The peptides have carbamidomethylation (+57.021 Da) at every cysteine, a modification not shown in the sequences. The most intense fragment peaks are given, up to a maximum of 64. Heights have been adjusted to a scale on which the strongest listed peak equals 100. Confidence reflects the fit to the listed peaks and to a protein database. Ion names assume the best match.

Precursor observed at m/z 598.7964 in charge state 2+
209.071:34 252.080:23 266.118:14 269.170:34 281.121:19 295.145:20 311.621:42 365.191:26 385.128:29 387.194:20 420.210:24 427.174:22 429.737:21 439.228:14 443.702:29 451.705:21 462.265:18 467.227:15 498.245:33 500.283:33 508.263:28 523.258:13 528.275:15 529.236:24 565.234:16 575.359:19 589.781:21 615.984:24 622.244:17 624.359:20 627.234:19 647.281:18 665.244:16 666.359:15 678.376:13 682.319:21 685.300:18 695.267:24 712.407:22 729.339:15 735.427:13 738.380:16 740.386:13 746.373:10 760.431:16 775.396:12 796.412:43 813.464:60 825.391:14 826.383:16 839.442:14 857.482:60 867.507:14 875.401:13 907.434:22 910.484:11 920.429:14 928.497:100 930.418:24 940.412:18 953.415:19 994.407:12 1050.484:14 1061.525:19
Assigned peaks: y4 462.27, y5 575.36, y6 712.41, y7 813.46, y8 928.50, b5 622.24, b5 2+ 311.62, y8-H2O 910.48, prec-H2O 2+ 589.78, DTHL internal 467.23
What it could be:
1. HMDTHLSSLR | very high
Mods: none
Elemental formula: C49H81N17O16S
Calculated monoisotopic mass: 1195.5768 Da
Explained intensity: 23%
Bond coverage: 5 of 9
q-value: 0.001
Protein: Golgi associated RAB2 interactor 2 (Garin2, A0A1W2P7J2)
Organism: Mus musculus
Measured neutral mass: 1195.578 Da
Order not fixed by the main ion series: H1-M2, S7-R10

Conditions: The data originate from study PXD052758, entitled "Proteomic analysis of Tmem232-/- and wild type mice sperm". This one is from Mus musculus. The sample: material: sperm from caudal epididymis; time: 8 weeks old; multiplexed genotypes: Tmem232 knockout and wild type. Peptides were produced with trypsin as the protease. MS/MS acquired on timsTOF Pro. Fragment peaks have been charge-reduced to 1+ wherever their charge could be determined.